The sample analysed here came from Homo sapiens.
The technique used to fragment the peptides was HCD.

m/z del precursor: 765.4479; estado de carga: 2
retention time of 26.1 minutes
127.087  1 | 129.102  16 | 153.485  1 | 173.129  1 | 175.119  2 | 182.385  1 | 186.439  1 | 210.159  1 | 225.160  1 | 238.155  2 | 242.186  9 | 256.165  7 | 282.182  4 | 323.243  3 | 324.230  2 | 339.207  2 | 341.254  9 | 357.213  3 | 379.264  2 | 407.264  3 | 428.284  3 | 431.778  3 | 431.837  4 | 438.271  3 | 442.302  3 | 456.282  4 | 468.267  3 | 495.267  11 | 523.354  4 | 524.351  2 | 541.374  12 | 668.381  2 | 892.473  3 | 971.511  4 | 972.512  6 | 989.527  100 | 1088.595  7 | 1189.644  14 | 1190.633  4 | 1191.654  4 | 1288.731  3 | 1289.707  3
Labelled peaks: 175.119 -> y(1) +R, 468.267 -> y(4) +HGV, 668.381 -> y(6) +TV, 892.473 -> y(8) +SH, 989.527 -> y(9) +P, 495.267 -> y(9) 2+, 1088.595 -> y(10) +V, 1189.644 -> y(11) +T, 242.186 -> b(2) +LK, 341.254 -> b(3) +V, 442.302 -> b(4) +T, 541.374 -> b(5) +V, 971.511 -> y(9)-H2O, 225.160 -> b(2)-NH3, 323.243 -> b(3)-H2O, 324.230 -> b(3)-NH3, 523.354 -> b(5)-H2O, 428.284 -> int(KVTV)
Ranking:
1. LKVTVPSHTVHGVR (secure, 98%)
Modified residues: none | Molecular formula: C68H116N22O18 | Calculated monoisotopic mass: 1528.8838 Da | Precursor error: -1.7 ppm | Organism: Homo sapiens